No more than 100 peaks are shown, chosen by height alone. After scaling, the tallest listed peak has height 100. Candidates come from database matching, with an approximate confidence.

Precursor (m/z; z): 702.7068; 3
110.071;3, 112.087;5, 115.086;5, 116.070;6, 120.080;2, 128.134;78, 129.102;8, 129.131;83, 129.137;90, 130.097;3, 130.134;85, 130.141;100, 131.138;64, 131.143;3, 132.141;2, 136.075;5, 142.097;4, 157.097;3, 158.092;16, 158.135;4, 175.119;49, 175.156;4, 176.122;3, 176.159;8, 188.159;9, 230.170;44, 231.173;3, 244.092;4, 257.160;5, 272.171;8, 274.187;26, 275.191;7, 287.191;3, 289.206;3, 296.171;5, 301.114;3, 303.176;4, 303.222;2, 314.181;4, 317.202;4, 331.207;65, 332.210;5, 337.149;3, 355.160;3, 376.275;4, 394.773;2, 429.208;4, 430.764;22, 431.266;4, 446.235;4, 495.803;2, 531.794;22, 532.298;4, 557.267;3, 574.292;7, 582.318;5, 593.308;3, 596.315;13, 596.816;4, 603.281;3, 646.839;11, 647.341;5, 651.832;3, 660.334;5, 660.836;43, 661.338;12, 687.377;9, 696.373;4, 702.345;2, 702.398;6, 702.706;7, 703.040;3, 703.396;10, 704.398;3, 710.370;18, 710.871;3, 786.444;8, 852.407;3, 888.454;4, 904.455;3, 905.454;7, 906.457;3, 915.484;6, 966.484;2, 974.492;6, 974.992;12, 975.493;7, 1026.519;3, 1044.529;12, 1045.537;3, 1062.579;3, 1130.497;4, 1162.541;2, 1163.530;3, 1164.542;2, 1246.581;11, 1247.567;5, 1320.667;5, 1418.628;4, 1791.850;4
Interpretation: [TMT6plex]-TK[TMT6plex]GDSDEEVIQDGVR (prob. 99%)
Precursor error: -1.0 ppm; Bonds covered: 11 of 14; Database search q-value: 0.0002; Protein: Iron-sulfur cluster assembly 1 homolog, mitochondrial (ISCA1, Q9BUE6); Residues: 69-83; Taxon: Homo sapiens; Stretches of unproven order: T1-K2, G3-D4, S5-D6
Identified fragments: 112.09 imm. R-NH3, 128.13 reporter ion, 129.10 GV-CO internal, 129.13 reporter ion, 129.14 reporter ion, 130.13 reporter ion, 130.14 reporter ion, 131.14 reporter ion, 131.14 reporter ion, 132.14 reporter ion+i, 157.10 GV internal, 158.09 y_1-NH3, 175.12 y_1, 176.12 y_1+i, 230.17 cleaved tag, 231.17 cleaved tag+i, 244.09 QD internal, 257.16 y_2-NH3, 274.19 y_2, 275.19 y_2+i, 301.11 QDG internal, 303.22 a_1, 314.18 y_3-NH3, 331.21 y_3, 332.21 y_3+i, 429.21 y_4-NH3, 430.76 b_4²⁺, 431.27 b_4²⁺+i, 446.24 y_4, 531.79 b_6²⁺, 532.30 b_6²⁺+i, 557.27 y_5-NH3, 574.29 y_5, 596.32 b_7²⁺, 596.82 b_7²⁺+i, 651.83 b_8-H2O²⁺, 660.84 b_8²⁺, 661.34 b_8²⁺+i, 687.38 y_6, 702.71 p³⁺, 703.04 p³⁺+i, 710.37 b_9²⁺, 710.87 b_9²⁺+i, 786.44 y_7, 888.45 b_12²⁺, 915.48 y_8, 1026.52 y_9-H2O, 1044.53 y_9, 1045.54 y_9+i, 1062.58 b_6, 1246.58 y_11, 1320.67 b_8, 1418.63 y_13

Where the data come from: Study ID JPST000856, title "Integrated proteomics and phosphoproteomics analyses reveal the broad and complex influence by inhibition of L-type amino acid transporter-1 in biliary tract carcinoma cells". The sample was sourced from Homo sapiens. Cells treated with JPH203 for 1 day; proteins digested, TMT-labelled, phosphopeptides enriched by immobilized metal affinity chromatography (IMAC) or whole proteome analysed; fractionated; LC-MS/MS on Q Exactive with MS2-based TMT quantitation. The sample: strain: KKU-100; material: biliary tract cancer cells; extract: whole proteome. Enzyme: trypsin. For these measurements the instrument was Q Exactive.